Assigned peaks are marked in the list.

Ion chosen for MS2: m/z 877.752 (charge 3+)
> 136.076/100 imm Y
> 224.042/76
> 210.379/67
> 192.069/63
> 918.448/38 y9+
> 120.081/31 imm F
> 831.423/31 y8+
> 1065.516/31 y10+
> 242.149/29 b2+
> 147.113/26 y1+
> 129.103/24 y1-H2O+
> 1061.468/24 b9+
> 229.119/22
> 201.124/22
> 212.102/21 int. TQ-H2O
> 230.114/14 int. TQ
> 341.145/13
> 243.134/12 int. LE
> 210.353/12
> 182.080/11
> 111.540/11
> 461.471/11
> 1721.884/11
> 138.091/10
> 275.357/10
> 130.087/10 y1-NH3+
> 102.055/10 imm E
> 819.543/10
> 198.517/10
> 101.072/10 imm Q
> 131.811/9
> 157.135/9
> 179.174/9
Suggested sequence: LQM[Oxidation]QGMNLELYTQFSGQDEAALK (confidence 50%); LQMQGM[Oxidation]NLELYTQFSGQDEAALK (confidence 40%)
Same sequence; the site is what is uncertain.
Protein match: Trigger factor (tig, P80698) | Position in protein: 324-346 | Taxon: Bacillus subtilis

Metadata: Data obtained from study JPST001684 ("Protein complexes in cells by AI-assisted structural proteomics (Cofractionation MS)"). In terms of species, the sample is from Bacillus subtilis subsp. subtilis str. 168. Sample conditions: strain: 168. Proteolysis: trypsin. The mass spectrometer used for acquisition was Q Exactive.